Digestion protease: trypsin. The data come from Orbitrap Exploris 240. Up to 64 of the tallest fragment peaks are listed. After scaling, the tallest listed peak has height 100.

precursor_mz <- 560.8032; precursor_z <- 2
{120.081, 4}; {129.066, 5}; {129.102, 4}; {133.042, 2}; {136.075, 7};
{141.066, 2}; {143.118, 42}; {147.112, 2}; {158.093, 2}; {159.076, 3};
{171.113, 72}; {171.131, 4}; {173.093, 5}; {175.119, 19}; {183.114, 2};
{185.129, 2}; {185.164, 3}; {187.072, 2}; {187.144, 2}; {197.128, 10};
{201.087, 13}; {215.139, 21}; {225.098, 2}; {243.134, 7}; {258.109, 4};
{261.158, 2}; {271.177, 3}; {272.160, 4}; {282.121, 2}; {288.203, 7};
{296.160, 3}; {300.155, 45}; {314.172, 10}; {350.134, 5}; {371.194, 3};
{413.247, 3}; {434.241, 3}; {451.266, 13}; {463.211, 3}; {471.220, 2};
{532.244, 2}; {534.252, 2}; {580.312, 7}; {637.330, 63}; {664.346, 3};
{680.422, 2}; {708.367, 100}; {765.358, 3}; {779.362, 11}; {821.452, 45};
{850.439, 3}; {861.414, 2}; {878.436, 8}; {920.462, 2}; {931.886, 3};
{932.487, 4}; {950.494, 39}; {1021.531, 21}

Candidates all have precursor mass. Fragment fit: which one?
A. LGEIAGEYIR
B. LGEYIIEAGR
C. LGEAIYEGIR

A.

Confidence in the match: 0.99
Explained peaks: y6 at 708.367, b2 at 171.113, y5 at 637.330, b3 at 300.155, y7 at 821.452, a2 at 143.118, y8 at 950.494, internal-EI-CO at 215.139, y1 at 175.119, y3 at 451.266, internal-EIA at 314.172, y4 at 580.312, immonium Y at 136.075, y2 at 288.203, internal-EI at 243.134, internal-GEY at 350.134, internal-AG at 129.066, internal-AGE at 258.109, a3 at 272.160, y8-H2O at 932.487, y3-NH3 at 434.241, internal-GE-CO at 159.076, y2-NH3 at 271.177, internal-GEIA at 371.194, internal-EIA-H2O at 296.160, internal-IA at 185.129, y1-NH3 at 158.093, internal-GE at 187.072